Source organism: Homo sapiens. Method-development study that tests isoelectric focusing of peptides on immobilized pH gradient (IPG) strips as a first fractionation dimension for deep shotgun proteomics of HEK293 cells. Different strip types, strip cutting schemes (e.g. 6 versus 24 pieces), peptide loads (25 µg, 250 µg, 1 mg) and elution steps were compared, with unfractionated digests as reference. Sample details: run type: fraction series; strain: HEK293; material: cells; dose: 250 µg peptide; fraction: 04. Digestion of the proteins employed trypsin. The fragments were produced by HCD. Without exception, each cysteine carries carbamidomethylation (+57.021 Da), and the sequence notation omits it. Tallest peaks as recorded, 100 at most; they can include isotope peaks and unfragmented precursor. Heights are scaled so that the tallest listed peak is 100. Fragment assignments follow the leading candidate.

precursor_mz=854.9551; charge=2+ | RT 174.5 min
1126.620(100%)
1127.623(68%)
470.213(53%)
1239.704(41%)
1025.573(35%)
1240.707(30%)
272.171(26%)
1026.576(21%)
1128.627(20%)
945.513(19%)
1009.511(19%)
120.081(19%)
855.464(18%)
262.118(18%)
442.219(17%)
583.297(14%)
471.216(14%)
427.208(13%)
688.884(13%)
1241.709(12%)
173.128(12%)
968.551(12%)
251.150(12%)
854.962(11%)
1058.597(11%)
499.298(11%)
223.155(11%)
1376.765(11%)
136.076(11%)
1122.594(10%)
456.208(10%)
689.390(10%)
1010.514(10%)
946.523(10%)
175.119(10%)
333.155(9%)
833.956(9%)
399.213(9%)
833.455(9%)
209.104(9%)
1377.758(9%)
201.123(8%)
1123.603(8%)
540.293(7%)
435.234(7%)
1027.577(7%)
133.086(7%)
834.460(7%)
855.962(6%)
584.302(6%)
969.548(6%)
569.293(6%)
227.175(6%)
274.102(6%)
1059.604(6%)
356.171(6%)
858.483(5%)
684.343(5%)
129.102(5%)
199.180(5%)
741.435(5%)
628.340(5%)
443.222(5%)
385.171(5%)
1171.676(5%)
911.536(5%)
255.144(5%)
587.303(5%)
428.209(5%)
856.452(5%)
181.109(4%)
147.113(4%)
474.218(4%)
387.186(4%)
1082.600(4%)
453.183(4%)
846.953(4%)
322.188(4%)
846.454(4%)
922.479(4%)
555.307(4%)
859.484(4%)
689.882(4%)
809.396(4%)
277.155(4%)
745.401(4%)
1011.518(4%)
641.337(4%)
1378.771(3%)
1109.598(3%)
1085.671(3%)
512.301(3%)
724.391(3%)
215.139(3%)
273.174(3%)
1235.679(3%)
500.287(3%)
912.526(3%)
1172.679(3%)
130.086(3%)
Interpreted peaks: 120.081 = imm F, 175.119 = y1, 181.109 = int(AH-CO), 199.180 = int(LL-CO), 209.104 = int(AH), 215.139 = int(IT), 223.155 = int(HI-CO), 227.175 = int(LL), 251.150 = int(HI), 255.144 = y2-NH3, 262.118 = b2, 272.171 = y2, 273.174 = y2 isotope, 322.188 = int(AHI), 333.155 = b3, 356.171 = int(FAH), 442.219 = a4, 443.222 = a4 isotope, 470.213 = b4, 471.216 = b4 isotope, 499.298 = y4, 555.307 = a5, 583.297 = b5, 584.302 = b5 isotope, 628.340 = y5, 684.343 = b6, 688.884 = y13++, 689.390 = y13++ isotope, 854.962 = prec++, 855.464 = prec++ isotope, 855.962 = prec++ 2nd isotope, 911.536 = y8, 968.551 = y9, 969.548 = y9 isotope, 1025.573 = y10, 1026.576 = y10 isotope, 1027.577 = y10 2nd isotope, 1109.598 = y11-NH3, 1126.620 = y11, 1127.623 = y11 isotope, 1128.627 = y11 2nd isotope, 1239.704 = y12, 1240.707 = y12 isotope, 1241.709 = y12 2nd isotope, 1376.765 = y13, 1377.758 = y13 isotope, 1378.771 = y13 2nd isotope
Best candidate: (carb)-AFAHITGGGLLENIPR 0.99
Mods: carbamylation on the N-terminus | Molecular formula: C76H121N23O22 | Calculated mass: 1707.9057 Da | Share of listed intensity explained: 68% | Protein's organism: Homo sapiens | Neutral mass: 1707.896 Da